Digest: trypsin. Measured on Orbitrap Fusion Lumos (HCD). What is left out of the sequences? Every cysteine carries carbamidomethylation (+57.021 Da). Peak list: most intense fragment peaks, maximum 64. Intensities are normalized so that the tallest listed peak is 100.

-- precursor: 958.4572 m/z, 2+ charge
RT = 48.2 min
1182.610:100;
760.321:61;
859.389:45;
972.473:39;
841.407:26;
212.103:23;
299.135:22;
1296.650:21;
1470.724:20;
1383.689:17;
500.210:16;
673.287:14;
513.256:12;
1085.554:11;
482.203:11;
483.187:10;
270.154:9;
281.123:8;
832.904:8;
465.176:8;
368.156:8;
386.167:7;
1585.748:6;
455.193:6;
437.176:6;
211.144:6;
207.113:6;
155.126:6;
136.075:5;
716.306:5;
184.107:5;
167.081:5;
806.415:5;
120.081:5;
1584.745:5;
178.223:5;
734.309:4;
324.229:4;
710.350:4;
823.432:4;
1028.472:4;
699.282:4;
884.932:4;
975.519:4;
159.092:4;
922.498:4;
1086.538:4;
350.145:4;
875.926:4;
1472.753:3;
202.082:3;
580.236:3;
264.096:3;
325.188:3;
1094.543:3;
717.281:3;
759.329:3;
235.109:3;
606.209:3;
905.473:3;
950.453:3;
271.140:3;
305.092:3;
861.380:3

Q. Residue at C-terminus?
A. K = lysine.

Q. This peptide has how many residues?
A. Its length is 17 residues.

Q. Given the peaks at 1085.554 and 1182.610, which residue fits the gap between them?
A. Subtraction gives 97.056, which matches the residue mass of proline (P) (97.053).

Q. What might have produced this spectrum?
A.
1. FSPNSSNPIIVSCGWDK(+8)	99%

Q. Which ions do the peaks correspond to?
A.
120.081,imm F
155.126,y_1
159.092,imm W
184.107,internal PN-CO
202.082,internal NS
207.113,a_2
211.144,internal PI
212.103,internal PN
235.109,b_2
270.154,y_2
281.123,internal SPN-H2O
299.135,internal SPN
305.092,internal SCG
324.229,internal PII
325.188,internal NPI
386.167,internal SPNS
500.210,internal PNSSN
513.256,y_4
673.287,y_5
716.306,b_7-H2O
717.281,b_7-NH3
734.309,b_7
760.321,y_6
832.904,y_15-NH3^2
841.407,y_15^2
859.389,y_7
875.926,y_16-H2O^2
884.932,y_16^2
972.473,y_8
1085.554,y_9
1182.610,y_10
1296.650,y_11
1383.689,y_12
1470.724,y_13
1584.745,y_14
1585.748,y_14 iso1

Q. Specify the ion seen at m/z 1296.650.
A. The peak at m/z 1296.650 comes from y_11, that is, the last 11 residues (NPIIVSCGWDK), charge 1+.

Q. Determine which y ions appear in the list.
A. y1, y2, y4, y5, y6, y7, y8, y9, y10, y11, y12, y13, y14, y15 and y16.

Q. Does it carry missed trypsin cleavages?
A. None.

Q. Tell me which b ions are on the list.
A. b2 and b7.